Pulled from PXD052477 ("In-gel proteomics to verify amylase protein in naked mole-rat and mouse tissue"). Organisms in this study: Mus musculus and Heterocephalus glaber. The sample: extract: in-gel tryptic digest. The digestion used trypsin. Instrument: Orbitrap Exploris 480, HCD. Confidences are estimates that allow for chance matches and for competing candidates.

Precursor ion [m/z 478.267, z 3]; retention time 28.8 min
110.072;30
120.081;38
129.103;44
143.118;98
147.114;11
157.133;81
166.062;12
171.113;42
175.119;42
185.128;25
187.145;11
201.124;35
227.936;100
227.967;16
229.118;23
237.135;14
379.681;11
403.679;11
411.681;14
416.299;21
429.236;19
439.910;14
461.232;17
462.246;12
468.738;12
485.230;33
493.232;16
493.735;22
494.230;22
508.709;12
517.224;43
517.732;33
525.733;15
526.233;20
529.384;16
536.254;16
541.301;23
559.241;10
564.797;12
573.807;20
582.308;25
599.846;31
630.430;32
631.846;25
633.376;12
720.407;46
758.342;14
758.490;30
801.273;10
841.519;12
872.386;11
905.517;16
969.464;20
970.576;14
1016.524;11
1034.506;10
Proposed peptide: AVVEEM(ox)QTLLKR
Posterior probability: 99%
Other possibilities: n/a
Calculated mass: 1431.7756 Da
From protein: Transducin beta-like protein 2 (TBL2, A0A0P6J3I6)
Residues: 405-416
Taxon: Heterocephalus glaber
Stretches of unproven order: A1-V2, L10-K11
Assigned peaks: 175.119 = y1, 416.299 = y3, 529.384 = y4, 630.430 = y5, 758.490 = y6, 905.517 = y7, 582.308 = y9^2+, 631.846 = y10^2+, 171.113 = b2, 970.576 = y8-CH4SO, 599.846 = y10-CH4SO^2+, 143.118 = a2